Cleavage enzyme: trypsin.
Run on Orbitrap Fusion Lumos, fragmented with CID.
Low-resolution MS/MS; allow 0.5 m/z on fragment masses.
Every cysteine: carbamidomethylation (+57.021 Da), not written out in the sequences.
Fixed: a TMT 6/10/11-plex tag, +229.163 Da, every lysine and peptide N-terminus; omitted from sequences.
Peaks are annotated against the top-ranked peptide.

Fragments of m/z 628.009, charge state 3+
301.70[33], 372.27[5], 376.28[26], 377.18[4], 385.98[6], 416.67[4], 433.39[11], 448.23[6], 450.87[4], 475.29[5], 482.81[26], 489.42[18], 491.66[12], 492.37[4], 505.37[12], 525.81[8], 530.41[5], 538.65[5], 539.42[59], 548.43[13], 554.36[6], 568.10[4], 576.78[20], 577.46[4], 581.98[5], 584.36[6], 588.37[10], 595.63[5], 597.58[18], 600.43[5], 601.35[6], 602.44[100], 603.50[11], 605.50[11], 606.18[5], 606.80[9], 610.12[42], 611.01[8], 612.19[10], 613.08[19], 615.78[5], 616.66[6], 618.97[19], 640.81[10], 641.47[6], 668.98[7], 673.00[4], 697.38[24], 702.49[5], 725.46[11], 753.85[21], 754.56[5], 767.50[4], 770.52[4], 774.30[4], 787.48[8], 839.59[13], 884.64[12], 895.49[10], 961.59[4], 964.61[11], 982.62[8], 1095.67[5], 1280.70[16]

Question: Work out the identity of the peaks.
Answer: 376.28 -> y_1+, 505.37 -> y_2+, 602.44 -> y_3+, 301.70 -> y_3++, 787.48 -> y_5+, 450.87 -> y_6++, 767.50 -> b_4+, 895.49 -> b_5+, 982.62 -> b_6+, 491.66 -> b_6++, 1095.67 -> b_7+, 548.43 -> b_7++, 576.78 -> b_8++, 1280.70 -> b_9+, 640.81 -> b_9++, 584.36 -> y_3-H2O+, 770.52 -> y_5-NH3+, 964.61 -> b_6-H2O+, 482.81 -> b_6-H2O++, 539.42 -> b_7-H2O++, 753.85 -> b_11++ or y_11++, 603.50 -> y_3+ iso1

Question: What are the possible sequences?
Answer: FEFNQSLGQPEK
How sure: almost certain